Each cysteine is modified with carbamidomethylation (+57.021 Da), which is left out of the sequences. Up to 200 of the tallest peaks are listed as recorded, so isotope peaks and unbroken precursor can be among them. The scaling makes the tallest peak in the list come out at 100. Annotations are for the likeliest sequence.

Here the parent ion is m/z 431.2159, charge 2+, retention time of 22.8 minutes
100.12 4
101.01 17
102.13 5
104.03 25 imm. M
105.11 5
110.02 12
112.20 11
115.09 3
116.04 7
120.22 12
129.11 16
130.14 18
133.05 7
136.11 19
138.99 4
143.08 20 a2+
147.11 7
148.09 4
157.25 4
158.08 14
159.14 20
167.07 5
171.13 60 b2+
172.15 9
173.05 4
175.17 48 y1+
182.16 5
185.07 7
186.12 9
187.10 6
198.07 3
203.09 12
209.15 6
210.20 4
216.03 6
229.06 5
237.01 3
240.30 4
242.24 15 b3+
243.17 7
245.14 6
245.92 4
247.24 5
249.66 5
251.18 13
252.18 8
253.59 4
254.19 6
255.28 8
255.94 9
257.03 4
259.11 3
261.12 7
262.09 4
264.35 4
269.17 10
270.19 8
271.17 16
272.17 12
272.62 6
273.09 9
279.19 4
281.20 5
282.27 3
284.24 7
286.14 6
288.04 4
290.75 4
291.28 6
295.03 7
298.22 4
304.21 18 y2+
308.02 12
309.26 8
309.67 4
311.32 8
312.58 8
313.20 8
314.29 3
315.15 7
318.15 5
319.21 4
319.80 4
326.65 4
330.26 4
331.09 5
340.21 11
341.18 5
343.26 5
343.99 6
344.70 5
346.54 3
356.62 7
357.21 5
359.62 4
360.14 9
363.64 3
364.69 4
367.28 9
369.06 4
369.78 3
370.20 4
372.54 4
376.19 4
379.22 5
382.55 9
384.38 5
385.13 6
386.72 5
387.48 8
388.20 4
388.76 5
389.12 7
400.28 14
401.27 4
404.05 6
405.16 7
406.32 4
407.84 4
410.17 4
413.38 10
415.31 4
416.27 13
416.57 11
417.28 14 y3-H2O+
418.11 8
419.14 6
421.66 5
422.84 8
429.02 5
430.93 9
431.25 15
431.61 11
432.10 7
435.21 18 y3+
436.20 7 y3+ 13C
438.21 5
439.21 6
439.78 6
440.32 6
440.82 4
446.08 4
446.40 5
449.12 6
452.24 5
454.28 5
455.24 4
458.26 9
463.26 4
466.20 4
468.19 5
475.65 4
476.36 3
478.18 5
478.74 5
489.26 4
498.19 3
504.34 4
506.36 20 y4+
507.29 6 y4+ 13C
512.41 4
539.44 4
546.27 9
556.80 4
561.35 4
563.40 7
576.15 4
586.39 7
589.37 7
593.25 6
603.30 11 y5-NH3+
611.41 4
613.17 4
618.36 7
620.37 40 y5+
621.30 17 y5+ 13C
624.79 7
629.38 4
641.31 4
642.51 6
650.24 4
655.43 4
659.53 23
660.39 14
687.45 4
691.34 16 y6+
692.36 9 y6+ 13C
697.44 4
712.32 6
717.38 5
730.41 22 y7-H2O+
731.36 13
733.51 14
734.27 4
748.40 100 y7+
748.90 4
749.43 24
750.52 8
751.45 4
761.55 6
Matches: {"LGANAMER": "99%"}
Modifications: none
Chemical formula: C34H60N12O12S
Observed mass: 860.417 Da
Order not shown by the fragments: none

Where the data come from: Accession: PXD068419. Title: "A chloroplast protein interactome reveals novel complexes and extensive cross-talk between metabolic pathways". The specimen is from Chlamydomonas reinhardtii. Affinity purification-mass spectrometry of Venus-3xFLAG-tagged chloroplast proteins in Chlamydomonas reinhardtii was used to map chloroplast protein-protein interactions. Each tagged bait line was purified twice from independently grown cultures, and co-purifying proteins were identified by LC-MS/MS. Protease used: trypsin. Spectra were acquired on Orbitrap Fusion Lumos. Fragment m/z values are accurate only to about 0.5.